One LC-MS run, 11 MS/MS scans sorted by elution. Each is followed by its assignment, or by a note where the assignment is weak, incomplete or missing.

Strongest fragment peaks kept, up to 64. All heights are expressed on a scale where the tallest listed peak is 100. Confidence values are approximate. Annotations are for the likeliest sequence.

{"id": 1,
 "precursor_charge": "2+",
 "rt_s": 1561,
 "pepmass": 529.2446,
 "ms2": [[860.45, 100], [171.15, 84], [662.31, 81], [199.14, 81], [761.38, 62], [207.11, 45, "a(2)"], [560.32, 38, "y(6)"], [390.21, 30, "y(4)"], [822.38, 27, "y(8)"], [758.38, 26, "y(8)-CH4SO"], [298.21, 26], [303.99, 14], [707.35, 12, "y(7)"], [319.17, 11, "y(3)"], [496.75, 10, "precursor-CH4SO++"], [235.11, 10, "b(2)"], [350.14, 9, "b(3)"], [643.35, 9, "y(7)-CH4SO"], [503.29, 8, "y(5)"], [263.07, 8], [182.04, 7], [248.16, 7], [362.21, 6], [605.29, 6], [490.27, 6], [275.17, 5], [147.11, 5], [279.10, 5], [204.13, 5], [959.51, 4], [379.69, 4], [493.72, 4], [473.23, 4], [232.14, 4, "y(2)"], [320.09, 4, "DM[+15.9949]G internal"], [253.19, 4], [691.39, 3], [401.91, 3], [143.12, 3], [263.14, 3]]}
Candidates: {"AYDM[+15.9949]GLASGR isolated at M+1": 0.99}
Bond coverage: 7 of 9

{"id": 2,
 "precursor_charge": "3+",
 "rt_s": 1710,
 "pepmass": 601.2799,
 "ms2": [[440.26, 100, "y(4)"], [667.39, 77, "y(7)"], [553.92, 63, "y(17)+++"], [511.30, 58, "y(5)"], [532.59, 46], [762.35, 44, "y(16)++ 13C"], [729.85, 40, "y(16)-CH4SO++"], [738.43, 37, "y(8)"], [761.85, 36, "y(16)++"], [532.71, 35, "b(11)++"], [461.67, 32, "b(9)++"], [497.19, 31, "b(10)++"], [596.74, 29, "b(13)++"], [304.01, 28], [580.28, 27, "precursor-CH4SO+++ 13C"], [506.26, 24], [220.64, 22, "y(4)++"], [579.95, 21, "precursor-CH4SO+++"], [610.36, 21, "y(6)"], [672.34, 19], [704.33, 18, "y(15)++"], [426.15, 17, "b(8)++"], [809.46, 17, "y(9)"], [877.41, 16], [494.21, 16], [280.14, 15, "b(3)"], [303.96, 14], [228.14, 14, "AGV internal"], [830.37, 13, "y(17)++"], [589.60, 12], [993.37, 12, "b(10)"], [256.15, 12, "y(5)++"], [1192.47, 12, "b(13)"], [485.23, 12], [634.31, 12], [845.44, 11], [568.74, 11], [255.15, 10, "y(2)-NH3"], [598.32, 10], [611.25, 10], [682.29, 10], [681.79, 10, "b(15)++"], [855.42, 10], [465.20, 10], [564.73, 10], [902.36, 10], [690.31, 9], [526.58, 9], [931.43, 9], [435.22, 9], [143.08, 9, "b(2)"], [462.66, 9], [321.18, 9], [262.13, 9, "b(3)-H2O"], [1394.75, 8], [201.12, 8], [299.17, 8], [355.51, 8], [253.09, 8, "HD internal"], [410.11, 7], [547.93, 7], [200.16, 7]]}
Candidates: {"AAHDTDM[+15.9949]AAAAAGVAPAPR plus a sodium ion in place of a proton (+21.982 Da), site not determined": 0.90}

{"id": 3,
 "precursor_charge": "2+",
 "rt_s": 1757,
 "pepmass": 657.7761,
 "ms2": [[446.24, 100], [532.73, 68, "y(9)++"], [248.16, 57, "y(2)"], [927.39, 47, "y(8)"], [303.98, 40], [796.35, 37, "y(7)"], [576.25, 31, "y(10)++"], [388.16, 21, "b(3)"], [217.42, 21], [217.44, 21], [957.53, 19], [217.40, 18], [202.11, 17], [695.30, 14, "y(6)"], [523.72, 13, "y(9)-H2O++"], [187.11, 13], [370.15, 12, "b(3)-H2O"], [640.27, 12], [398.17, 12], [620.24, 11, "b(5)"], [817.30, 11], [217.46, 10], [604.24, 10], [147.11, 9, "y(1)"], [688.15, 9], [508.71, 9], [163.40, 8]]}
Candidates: {"YSHMTC[+57.0215]ATDTK": 0.99}
Bond coverage: 7 of 10

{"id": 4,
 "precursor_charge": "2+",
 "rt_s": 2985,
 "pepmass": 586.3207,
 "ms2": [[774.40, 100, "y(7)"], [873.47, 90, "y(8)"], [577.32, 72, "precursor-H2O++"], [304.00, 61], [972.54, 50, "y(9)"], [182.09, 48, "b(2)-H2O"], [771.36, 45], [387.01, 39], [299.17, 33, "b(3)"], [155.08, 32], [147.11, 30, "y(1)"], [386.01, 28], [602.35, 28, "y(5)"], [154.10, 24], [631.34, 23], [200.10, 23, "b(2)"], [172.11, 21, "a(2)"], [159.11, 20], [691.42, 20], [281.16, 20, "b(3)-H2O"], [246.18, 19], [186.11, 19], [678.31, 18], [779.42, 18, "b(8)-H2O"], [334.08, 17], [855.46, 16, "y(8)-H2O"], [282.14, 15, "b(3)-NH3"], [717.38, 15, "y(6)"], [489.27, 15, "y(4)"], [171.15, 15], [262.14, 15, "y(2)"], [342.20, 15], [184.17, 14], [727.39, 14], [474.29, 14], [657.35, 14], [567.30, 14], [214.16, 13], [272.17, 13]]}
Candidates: {"QAVVGDINIDK": 0.99}
Bond coverage: 8 of 10

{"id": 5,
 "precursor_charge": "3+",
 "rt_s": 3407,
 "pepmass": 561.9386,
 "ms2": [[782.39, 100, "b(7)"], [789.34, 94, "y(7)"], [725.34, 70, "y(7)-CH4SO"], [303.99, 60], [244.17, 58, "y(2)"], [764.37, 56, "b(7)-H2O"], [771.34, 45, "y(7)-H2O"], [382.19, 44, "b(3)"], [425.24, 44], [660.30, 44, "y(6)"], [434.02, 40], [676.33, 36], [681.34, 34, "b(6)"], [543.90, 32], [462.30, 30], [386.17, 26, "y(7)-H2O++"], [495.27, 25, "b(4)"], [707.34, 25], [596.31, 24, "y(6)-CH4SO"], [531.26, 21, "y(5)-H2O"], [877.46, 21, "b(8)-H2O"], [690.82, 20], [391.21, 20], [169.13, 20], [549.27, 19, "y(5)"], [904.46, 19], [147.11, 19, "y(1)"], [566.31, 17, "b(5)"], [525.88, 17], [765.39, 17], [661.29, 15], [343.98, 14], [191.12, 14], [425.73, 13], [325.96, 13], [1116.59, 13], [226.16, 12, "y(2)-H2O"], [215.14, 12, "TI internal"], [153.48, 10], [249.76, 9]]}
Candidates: {"LMHLADTIEE[-18.0106]GTM[+15.9949]PK": 0.65, "LMHLADTIEEGT[-18.0106]M[+15.9949]PK": 0.15, "LMHLADTIE[-18.0106]EGTM[+15.9949]PK": 0.10}
Too few site-determining ions to place the modification firmly.

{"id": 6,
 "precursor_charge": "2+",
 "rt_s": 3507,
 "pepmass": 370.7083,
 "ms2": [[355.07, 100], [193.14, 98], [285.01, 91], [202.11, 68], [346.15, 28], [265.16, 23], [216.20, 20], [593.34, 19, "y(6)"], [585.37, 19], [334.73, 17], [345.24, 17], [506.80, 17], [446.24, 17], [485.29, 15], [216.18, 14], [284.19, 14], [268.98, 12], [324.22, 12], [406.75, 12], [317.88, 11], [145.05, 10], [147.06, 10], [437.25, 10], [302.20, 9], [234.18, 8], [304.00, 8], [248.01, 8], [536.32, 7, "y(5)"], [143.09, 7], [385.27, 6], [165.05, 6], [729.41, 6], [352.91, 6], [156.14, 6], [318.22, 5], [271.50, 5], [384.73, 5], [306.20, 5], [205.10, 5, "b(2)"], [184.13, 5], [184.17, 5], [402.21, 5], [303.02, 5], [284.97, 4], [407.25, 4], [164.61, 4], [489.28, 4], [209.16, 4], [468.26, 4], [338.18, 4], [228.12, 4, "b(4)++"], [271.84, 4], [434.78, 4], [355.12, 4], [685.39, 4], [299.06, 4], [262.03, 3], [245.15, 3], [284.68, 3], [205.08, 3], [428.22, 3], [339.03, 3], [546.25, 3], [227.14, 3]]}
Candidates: {"FGIHPVA": 0.30}

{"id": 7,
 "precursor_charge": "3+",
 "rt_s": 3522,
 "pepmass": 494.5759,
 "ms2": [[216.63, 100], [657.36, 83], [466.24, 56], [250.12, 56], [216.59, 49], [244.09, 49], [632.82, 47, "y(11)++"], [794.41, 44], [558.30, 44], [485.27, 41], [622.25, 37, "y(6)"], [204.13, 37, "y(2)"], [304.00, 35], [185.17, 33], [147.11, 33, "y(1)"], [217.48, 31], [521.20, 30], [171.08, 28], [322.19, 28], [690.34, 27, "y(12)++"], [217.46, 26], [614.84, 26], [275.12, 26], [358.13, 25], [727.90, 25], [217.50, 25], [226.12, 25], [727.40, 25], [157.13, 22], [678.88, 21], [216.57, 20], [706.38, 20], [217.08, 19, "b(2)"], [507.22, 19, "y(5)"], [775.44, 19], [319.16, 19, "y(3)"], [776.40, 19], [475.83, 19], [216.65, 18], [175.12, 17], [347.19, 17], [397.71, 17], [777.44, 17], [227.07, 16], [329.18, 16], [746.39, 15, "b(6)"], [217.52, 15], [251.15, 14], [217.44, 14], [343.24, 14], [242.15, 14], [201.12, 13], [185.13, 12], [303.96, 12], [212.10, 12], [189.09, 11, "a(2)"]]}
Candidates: {"TDYRPLLDGMDGK isolated at M+1": 0.99}
Bond coverage: 8 of 12

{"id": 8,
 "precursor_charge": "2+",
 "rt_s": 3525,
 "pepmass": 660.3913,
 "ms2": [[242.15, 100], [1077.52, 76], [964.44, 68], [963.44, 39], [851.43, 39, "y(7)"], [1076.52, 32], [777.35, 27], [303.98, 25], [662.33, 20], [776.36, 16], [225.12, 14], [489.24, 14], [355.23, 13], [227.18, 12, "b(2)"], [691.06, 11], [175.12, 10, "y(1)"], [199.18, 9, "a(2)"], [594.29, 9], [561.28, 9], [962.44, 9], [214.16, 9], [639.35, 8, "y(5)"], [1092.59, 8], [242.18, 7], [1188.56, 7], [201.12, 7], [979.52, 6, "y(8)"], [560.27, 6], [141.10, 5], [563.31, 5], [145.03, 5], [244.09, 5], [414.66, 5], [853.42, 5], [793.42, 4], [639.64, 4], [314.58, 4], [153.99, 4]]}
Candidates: {"LILKPDTSLYR isolated at M+1": 0.90}
Bond coverage: 5 of 10

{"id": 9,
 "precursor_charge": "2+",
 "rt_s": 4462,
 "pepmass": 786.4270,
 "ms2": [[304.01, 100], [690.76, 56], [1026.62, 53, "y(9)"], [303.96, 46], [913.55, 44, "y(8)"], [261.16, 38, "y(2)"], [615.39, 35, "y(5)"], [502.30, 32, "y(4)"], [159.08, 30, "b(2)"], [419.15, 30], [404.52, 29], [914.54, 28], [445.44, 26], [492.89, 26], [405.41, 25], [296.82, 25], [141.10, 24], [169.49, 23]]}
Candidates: {"SAEEQLNLALQLNK isolated at M+1": 0.90}
Bond coverage: 6 of 13

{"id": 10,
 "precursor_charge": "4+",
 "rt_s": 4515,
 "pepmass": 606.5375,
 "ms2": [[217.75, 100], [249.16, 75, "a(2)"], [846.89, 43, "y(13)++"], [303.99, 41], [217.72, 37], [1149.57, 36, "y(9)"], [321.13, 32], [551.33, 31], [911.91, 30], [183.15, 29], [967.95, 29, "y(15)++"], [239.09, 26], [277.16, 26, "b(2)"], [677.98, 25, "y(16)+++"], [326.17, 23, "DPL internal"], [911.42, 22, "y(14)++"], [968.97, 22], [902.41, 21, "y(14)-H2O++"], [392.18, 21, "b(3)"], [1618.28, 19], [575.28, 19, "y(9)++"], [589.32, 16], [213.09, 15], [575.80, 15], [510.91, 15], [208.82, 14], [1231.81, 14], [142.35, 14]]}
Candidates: {"LYDPLEYENHPELYTSHFR": 0.90}
Bond coverage: 6 of 18

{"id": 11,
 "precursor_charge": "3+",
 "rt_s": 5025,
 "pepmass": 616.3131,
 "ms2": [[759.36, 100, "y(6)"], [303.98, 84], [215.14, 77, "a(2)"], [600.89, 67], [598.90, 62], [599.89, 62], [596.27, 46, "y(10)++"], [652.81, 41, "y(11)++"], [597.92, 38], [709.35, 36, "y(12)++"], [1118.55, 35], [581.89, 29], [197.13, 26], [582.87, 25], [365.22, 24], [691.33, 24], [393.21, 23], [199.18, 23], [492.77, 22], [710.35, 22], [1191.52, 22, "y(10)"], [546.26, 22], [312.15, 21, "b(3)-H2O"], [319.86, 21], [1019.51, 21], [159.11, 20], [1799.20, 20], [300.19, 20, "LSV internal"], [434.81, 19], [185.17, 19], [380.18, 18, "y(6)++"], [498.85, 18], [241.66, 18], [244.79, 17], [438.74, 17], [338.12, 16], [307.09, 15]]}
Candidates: {"ELSVLLGM[+15.9949]LDPDERDK isolated at M+1": 0.85}
Bond coverage: 4 of 15

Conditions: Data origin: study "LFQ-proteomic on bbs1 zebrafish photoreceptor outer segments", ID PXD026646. Species of origin: Danio rerio. Experimental condition: material: photoreceptor outer segments (retina); genotype: wild type sibling; time: adult, 5 months; extract: sucrose gradient enriched outer segments. Digestion enzyme: trypsin. Data were collected with HCD fragmentation on Q Exactive HF.